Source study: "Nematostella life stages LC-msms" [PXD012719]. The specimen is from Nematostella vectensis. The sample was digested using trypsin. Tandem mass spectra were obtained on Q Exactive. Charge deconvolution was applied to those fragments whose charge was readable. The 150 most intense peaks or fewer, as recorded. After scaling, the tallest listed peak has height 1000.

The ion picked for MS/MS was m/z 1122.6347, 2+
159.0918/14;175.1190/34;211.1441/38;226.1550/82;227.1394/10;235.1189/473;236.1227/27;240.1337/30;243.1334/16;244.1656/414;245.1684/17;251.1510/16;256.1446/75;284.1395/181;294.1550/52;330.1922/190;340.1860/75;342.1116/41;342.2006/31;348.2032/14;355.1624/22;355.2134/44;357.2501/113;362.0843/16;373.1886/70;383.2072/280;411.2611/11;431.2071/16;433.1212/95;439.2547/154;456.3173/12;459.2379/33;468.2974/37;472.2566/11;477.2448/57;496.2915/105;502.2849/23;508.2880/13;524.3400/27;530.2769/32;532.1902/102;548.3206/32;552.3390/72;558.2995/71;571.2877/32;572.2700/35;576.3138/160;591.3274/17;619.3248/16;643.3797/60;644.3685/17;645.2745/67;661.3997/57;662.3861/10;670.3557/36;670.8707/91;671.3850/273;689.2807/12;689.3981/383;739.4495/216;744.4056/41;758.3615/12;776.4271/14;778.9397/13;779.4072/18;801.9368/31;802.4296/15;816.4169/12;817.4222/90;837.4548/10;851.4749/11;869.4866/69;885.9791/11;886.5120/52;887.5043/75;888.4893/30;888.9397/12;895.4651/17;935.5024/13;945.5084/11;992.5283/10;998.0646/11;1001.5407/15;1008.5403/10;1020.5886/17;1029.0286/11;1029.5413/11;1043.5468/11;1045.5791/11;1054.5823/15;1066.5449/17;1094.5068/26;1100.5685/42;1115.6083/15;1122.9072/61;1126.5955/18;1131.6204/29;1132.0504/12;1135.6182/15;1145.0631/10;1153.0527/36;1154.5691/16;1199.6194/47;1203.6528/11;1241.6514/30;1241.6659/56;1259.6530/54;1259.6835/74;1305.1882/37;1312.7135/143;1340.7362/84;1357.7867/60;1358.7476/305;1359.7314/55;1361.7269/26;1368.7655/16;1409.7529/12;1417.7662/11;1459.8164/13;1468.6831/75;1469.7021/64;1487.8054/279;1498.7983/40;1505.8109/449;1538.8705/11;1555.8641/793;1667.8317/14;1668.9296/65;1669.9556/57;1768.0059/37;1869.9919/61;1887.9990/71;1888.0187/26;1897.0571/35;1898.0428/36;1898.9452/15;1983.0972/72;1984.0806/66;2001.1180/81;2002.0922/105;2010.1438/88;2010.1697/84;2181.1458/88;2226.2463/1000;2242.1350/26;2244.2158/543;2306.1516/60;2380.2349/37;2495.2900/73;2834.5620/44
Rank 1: HPLEVIPTPFQVFPWVIPK
How sure: 0.99
Theoretical neutral mass: 2243.2507 Da
Intensity explained: 60%
Source protein: Clu domain-containing protein (NEMVEDRAFT_v1g60050, A7RFD0)
Protein's organism: Nematostella vectensis
Measured neutral mass: 2243.255 Da
Fragment matches:
1555.8641	y13
235.1189	b2
1505.8109	b13
244.1656	y2
689.3981	b6
1358.7476	b12
383.2072	internal-PWV
1487.8054	b13-H2O
671.3850	b6-H2O
739.4495	y6
330.1922	b3-H2O
284.1395	internal-PW
576.3138	b5
439.2547	internal-PLEV
357.2501	y3
496.2915	internal-PWVI
670.8707	b12-H2O^2
2010.1438	y17
1340.7362	b12-H2O
226.1550	y2-H2O
2001.1180	b17
887.5043	b8
256.1446	internal-PW-CO
340.1860	internal-PLE
1259.6835	b11
1983.0972	b17-H2O
552.3390	internal-PLEVI
558.2995	b5-H2O
373.1886	internal-PFQ
869.4866	b8-H2O
1869.9919	b16-H2O
477.2448	b4
661.3997	a6
1241.6659	b11-H2O
886.5120	y7
744.4056	b13-H2O^2
211.1441	internal-PL
1768.0059	y15
670.3557	internal-PTPFQV
1897.0571	y16
459.2379	b4-H2O
548.3206	a5
530.2769	internal-VFPW
571.2877	internal-PTPFQ
801.9368	b14^2
342.2006	internal-LEV
1131.6204	b10
236.1227	b2 iso1
1888.0187	b16
245.1684	y2 iso1
431.2071	internal-FPW
243.1334	internal-LE
619.3248	internal-PFQVF
159.0918	immonium W
348.2032	b3
935.5024	b16-H2O^2
456.3173	y4
1045.5791	y18-NH3^2
885.9791	b15-H2O^2
411.2611	internal-VIPT
472.2566	internal-PFQV
227.1394	y2-NH3